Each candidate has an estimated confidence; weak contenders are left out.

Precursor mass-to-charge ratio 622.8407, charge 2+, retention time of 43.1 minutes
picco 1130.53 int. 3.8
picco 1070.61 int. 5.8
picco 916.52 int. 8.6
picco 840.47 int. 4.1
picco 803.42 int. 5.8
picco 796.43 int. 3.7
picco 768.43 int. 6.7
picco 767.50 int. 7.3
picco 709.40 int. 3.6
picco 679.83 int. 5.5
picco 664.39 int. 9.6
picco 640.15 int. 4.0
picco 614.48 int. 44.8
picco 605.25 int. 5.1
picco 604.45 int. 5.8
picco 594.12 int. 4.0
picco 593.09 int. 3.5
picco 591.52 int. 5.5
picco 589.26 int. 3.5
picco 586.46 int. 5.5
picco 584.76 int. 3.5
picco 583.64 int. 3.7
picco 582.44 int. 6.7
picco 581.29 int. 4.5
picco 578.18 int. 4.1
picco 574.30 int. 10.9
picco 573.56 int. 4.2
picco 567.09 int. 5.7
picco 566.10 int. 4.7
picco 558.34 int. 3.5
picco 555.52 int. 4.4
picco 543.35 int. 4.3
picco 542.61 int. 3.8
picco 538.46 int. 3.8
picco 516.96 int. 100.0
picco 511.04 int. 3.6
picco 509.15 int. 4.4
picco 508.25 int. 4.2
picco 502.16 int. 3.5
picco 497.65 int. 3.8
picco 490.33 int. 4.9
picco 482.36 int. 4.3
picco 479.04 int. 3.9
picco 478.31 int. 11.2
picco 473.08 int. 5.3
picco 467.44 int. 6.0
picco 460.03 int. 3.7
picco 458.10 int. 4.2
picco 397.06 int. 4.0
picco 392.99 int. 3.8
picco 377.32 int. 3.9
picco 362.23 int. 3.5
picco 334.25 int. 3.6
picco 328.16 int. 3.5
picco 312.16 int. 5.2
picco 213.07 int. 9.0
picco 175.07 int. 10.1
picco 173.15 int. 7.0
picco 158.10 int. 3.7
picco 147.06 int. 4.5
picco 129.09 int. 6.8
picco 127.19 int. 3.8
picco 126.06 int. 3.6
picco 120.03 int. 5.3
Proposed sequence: PDVIRGEVGFR, probability 99%
Mods: none; Precursor error: -0.4 ppm; Share of listed intensity explained: 44%; Bonds covered: 6 of 10; Residues whose order the peaks leave open: I4-R5, G6-E7, V8-F10
Fragment ions:
- y1, 175.07
- y4, 478.31
- y6, 664.39
- y9++, 516.96
- y10++, 574.30
- b2, 213.07
- b3, 312.16
- b5, 581.29
- b7, 767.50
- b10, 1070.61
- y1-NH3, 158.10
- y3-NH3, 362.23
- y5-H2O, 589.26
- y7-NH3, 803.42
- y8-NH3, 916.52
- imm. F, 120.03

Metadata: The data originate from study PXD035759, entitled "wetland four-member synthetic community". Experimental condition: organism: Ruminiclostridium cellulolyticum + Desulfovibrio vulgaris + Methanospirillum hungatei + Methanosaeta concilii; strain: H10 + Hildenborough + JF-1 + GP6; material: cells (quad-culture cell pellet); medium: modified VM medium with 10 g/L cellulose. Digestion enzyme: trypsin. Instrument: LTQ Orbitrap Elite; fragmentation: HCD. Low-resolution MS/MS; allow 0.5 m/z on fragment masses.